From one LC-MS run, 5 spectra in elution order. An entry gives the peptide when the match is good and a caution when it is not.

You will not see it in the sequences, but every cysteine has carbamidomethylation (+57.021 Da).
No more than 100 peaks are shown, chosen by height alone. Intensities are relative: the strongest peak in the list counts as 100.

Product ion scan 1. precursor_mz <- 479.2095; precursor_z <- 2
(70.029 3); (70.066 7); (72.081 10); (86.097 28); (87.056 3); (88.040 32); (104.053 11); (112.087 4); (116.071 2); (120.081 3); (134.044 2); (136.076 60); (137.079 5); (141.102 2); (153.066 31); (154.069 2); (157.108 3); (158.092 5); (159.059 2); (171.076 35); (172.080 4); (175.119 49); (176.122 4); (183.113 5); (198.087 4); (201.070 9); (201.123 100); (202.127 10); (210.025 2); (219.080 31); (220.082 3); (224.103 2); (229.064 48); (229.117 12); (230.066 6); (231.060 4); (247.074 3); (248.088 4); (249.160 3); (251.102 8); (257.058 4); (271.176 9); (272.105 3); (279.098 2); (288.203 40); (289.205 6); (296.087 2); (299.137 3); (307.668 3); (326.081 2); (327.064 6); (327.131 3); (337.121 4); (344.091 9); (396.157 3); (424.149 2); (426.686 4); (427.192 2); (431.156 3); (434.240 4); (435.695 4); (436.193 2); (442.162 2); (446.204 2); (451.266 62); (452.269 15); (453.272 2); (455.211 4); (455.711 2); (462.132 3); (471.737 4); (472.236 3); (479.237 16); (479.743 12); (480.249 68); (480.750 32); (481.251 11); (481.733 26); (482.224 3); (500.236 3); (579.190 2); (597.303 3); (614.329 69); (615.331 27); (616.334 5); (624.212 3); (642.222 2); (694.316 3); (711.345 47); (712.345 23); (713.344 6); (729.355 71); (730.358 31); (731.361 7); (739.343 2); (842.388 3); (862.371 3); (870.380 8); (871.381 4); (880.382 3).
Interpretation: DMD[Dehydrated]YYLR [75%] or D[Dehydrated]MDYYLR [15%]
Too few site-determining ions to place the modification firmly.
Marked peaks under the best match: imm(L/I) (86.10), a(1) (88.04), imm(M) (104.05), imm(R-17) (112.09), imm(Y) (136.08), imm(Y) iso1 (137.08), y(1)-18 (157.11), y(1)-17 (158.09), y(1) (175.12), y(1) iso1 (176.12), a(2) (219.08), a(2) iso1 (220.08), b(2)-18 (229.06), b(2)-18 iso1 (230.07), b(2) (247.07), y(2)-17 (271.18), y(2) (288.20), y(2) iso1 (289.21), internal YY-28 (299.14), y(4)^2 (307.67), b(3)-18 (326.08), internal YY (327.13), b(3) (344.09), internal D[Dehydrated]YY (424.15), y(3)-17 (434.24), y(3) (451.27), y(3) iso1 (452.27), y(3) iso2 (453.27), y(4)-17 (597.30), y(4) (614.33), y(4) iso1 (615.33), y(4) iso2 (616.33), y(5)-17 (694.32), y(5) (711.35), y(5) iso1 (712.35), y(5) iso2 (713.34), y(6) (842.39)

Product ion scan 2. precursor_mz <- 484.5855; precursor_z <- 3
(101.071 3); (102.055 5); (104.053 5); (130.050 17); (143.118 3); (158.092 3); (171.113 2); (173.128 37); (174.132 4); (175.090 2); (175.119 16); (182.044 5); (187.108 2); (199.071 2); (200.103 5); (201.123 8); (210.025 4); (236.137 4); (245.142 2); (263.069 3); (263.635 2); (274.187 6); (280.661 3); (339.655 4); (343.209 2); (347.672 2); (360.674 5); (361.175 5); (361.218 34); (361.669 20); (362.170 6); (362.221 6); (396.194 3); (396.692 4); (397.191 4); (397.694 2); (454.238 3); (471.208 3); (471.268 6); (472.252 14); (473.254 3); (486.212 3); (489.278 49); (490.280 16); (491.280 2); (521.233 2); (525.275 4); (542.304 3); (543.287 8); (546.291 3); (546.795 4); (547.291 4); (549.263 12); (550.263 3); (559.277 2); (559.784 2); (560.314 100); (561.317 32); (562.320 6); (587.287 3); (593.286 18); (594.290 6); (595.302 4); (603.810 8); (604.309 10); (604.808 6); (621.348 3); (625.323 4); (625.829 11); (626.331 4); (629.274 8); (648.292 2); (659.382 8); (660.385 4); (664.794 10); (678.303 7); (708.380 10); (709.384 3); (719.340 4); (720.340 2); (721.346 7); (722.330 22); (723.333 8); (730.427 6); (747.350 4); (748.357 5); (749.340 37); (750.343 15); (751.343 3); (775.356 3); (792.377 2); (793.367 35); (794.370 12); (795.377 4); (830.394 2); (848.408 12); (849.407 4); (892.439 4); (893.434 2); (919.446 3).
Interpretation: SLGTPIEAVAQSVR and an aluminium ion in place of three protons (+23.958 Da), position not fixed by the fragments [90%]
Marked peaks: imm(Q) (101.07), internal LG-28 (143.12), y(1)-17 (158.09), internal LG (171.11), a(2) (173.13), a(2) iso1 (174.13), y(1) (175.12), internal SV (187.11), internal AQ (200.10), b(2) (201.12), y(4)-18^2 (236.14), y(4)^2 (245.14), y(2) (274.19), y(5)^2 (280.66), y(3)-18 (343.21), y(3) (361.22), y(3) iso1 (362.22), y(4)-18 (471.27), y(4)-17 (472.25), y(4)-17 iso1 (473.25), y(4) (489.28), y(4) iso1 (490.28), y(4) iso2 (491.28), y(5)-18 (542.30), y(5)-17 (543.29), y(5) (560.31), y(5) iso1 (561.32), y(5) iso2 (562.32), y(6) (659.38), y(6) iso1 (660.39), b(7) (722.33), b(7) iso1 (723.33), y(7) (730.43), b(8)-18 (775.36), b(8) (793.37), b(8) iso1 (794.37), b(8) iso2 (795.38), b(9) (892.44)

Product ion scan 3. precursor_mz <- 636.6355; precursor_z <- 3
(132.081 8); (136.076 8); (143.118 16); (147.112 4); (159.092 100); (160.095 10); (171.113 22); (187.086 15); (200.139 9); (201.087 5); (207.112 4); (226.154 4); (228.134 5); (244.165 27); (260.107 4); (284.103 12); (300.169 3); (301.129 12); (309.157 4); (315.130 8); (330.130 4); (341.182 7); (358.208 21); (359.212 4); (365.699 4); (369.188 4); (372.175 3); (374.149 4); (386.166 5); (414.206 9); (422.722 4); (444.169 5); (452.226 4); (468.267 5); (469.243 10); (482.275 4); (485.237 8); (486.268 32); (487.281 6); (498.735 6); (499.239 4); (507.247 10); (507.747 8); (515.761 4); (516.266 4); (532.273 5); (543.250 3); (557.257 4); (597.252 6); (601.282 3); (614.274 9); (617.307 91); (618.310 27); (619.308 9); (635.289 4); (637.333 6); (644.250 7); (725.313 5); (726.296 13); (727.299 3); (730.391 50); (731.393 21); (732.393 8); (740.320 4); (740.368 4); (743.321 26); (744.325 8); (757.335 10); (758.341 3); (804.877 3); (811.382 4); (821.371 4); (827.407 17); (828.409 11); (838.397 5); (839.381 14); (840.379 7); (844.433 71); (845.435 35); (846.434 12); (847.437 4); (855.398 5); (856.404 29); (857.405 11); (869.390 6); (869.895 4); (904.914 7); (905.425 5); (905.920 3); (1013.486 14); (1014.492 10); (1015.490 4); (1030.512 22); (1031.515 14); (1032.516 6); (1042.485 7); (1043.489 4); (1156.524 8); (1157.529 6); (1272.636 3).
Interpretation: VAENAEELWNLMQNPK, carrying a sodium ion in place of a proton (+21.982 Da) at an undetermined site [90%]
Marked peaks: a(2) (143.12), y(1) (147.11), imm(W) (159.09), imm(W) iso1 (160.10), b(2) (171.11), internal NL-28 (200.14), internal AE (201.09), y(2)-18 (226.15), internal NL (228.13), y(2) (244.17), internal MQ (260.11), internal LW (300.17), internal WN (301.13), y(5)^2 (309.16), internal AEN (315.13), y(3)-17 (341.18), y(3) (358.21), y(3) iso1 (359.21), y(6)^2 (365.70), internal MQN (374.15), internal AENA (386.17), y(7)-17^2 (414.21), y(7)^2 (422.72), y(4)-17 (469.24), b(5) (485.24), y(4) (486.27), y(8)-17^2 (507.25), y(8)-17^2 iso1 (507.75), y(8)^2 (515.76), y(8)^2 iso1 (516.27), y(5) (617.31), y(5) iso1 (618.31), y(6) (730.39), y(6) iso1 (731.39), y(6) iso2 (732.39), y(13)^2 (804.88), y(7)-17 (827.41), y(7)-17 iso1 (828.41), y(7) (844.43), y(7) iso1 (845.44), y(7) iso2 (846.43), y(7) iso3 (847.44), y(14)^2 (869.39), y(14)^2 iso1 (869.90), y(15)^2 (904.91), y(8)-17 (1013.49), y(8)-17 iso1 (1014.49), y(8)-17 iso2 (1015.49), y(8) (1030.51), y(8) iso1 (1031.52), y(8) iso2 (1032.52), y(10) (1272.64)

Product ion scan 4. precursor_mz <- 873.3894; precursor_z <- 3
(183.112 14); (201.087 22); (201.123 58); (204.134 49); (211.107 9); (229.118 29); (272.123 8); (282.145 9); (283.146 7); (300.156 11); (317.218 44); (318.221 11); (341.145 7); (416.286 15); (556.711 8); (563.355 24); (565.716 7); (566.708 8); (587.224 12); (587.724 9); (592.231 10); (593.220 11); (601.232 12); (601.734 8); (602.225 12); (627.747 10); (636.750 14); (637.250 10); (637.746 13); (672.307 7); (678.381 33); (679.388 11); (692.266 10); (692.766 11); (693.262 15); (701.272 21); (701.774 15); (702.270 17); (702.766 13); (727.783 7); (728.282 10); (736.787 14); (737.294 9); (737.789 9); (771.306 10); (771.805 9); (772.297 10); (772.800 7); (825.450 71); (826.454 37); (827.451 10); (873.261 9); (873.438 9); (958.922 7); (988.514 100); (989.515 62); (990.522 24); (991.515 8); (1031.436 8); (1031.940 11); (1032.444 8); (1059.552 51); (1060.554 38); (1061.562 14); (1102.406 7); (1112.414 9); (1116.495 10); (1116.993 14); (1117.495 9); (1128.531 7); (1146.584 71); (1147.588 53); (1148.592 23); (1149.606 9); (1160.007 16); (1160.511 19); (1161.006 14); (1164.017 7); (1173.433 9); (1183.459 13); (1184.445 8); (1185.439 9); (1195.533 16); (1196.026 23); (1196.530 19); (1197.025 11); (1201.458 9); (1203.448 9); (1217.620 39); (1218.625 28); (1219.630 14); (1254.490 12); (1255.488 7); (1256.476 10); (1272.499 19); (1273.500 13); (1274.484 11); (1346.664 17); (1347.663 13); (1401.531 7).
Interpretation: EVASGLM[Oxidation]SSDDAAEASAYFDFVIGK + a sodium ion in place of a proton (+21.982 Da) (site open) [90%]
Marked peaks: internal AE (201.09), a(2) (201.12), y(2) (204.13), b(2)-18 (211.11), b(2) (229.12), internal AAE (272.12), b(3)-18 (282.15), b(3) (300.16), y(3) (317.22), y(3) iso1 (318.22), y(4) (416.29), y(5) (563.36), y(6) (678.38), y(6) iso1 (679.39), y(7) (825.45), y(7) iso1 (826.45), y(7) iso2 (827.45), y(8) (988.51), y(8) iso1 (989.52), y(8) iso2 (990.52), y(19)^2 (1031.44), y(19)^2 iso1 (1031.94), y(19)^2 iso2 (1032.44), y(9) (1059.55), y(9) iso1 (1060.55), y(9) iso2 (1061.56), b(11)-18 (1112.41), y(21)^2 (1116.50), y(21)^2 iso1 (1116.99), y(21)^2 iso2 (1117.50), y(10) (1146.58), y(10) iso1 (1147.59), y(10) iso2 (1148.59), y(22)^2 (1160.01), y(22)^2 iso1 (1160.51), y(22)^2 iso2 (1161.01), b(12)-18 (1183.46), y(23)^2 (1195.53), y(23)^2 iso1 (1196.03), y(23)^2 iso2 (1196.53), y(23)^2 iso3 (1197.03), b(12) (1201.46), y(11) (1217.62), y(11) iso1 (1218.63), y(11) iso2 (1219.63), b(13)-18 (1254.49), b(13)-18 iso1 (1255.49), b(13) (1272.50), b(13) iso1 (1273.50), y(12) (1346.66), y(12) iso1 (1347.66)

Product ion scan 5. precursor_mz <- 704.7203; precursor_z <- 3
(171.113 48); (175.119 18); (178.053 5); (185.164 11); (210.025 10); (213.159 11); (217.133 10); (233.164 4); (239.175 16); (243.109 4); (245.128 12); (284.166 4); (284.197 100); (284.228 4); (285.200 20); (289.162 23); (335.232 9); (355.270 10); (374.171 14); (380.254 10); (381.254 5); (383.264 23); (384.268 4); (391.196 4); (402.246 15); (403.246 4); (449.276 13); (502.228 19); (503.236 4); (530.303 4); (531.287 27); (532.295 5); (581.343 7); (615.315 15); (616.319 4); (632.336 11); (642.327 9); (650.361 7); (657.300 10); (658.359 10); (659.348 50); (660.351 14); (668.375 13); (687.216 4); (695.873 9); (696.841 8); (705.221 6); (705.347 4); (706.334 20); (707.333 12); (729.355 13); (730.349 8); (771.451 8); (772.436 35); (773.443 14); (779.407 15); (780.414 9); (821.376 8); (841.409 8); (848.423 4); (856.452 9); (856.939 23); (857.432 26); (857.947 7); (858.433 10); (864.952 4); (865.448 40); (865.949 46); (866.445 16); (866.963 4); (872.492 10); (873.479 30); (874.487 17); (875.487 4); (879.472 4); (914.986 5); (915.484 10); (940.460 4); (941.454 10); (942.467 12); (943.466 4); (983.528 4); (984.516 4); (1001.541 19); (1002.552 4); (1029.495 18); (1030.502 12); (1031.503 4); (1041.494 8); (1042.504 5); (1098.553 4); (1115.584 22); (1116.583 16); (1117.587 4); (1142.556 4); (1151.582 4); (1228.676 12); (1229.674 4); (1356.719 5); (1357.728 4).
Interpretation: AVIVPFEQLNQTLQQ[Deamidated]INR [80%] or AVIVPFEQLNQTLQ[Deamidated]QINR [15%]
Too few site-determining ions to place the modification firmly.
Marked peaks under the best match: b(2) (171.11), y(1) (175.12), internal VI-28 (185.16), internal VI (213.16), internal PF-28 (217.13), internal NQ (243.11), internal PF (245.13), b(3) (284.20), b(3) iso1 (285.20), y(2) (289.16), a(4) (355.27), internal PFE (374.17), b(4) (383.26), b(4) iso1 (384.27), y(3) (402.25), y(3) iso1 (403.25), internal PFEQ (502.23), internal PFEQ iso1 (503.24), y(4) (531.29), y(4) iso1 (532.30), internal PFEQL (615.32), internal PFEQL iso1 (616.32), y(5)-17 (642.33), y(5) (659.35), y(5) iso1 (660.35), internal PFEQLN (729.36), y(6) (772.44), y(6) iso1 (773.44), y(7)-17 (856.45), y(14)-17^2 (856.94), y(14)^2 (865.45), y(14)^2 iso1 (865.95), y(14)^2 iso2 (866.45), y(7) (873.48), y(7) iso1 (874.49), y(7) iso2 (875.49), y(15)^2 (914.99), y(15)^2 iso1 (915.48), y(8)-18 (983.53), y(8)-17 (984.52), y(8) (1001.54), y(8) iso1 (1002.55), y(9)-17 (1098.55), y(9) (1115.58), y(9) iso1 (1116.58), y(9) iso2 (1117.59), y(10) (1228.68), y(10) iso1 (1229.67), y(11) (1356.72), y(11) iso1 (1357.73)

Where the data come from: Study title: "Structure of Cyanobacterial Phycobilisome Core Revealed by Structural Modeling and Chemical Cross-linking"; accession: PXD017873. Origin (species): Synechocystis sp. PCC 6803 substr. GT-S. Recorded for this sample: treatment: BS3 chemical cross-linking. Cleavage enzyme: trypsin. The measurements were made on Q Exactive HF.